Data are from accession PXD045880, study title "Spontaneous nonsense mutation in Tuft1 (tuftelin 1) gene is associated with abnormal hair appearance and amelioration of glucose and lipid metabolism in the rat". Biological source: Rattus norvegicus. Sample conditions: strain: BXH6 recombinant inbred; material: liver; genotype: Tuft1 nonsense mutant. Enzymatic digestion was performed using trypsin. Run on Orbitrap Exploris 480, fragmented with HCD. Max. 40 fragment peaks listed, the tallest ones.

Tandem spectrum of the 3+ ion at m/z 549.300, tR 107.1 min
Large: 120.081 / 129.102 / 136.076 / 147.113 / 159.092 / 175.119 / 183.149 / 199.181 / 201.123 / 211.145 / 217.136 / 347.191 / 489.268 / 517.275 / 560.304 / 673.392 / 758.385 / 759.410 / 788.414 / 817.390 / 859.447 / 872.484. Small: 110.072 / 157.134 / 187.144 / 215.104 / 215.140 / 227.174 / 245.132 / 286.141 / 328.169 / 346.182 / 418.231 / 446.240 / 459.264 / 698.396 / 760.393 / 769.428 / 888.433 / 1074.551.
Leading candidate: MLTLLGSAADIAAAAEK (0.99)
Modifications: none
Elemental formula: C71H124N18O24S
Bonds covered: 12 of 16
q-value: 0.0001
Protein match: E3 ubiquitin-protein ligase (Dtx3l, D3Z8X6)
Residues: 389-405
Measured neutral mass: 1644.878 Da
Peaks accounted for: {"129.102": "y1-18", "147.113": "y1", "187.144": "internal LT-28", "199.181": "internal LL-28", "215.140": "internal LT", "217.136": "a2", "227.174": "internal LL", "245.132": "b2", "328.169": "b3-18", "346.182": "b3", "347.191": "y3", "418.231": "y4", "459.264": "b4", "489.268": "y5", "560.304": "y6", "673.392": "y7", "698.396": "b7-18", "769.428": "b8-18", "788.414": "y8", "859.447": "y9", "1074.551": "y12"}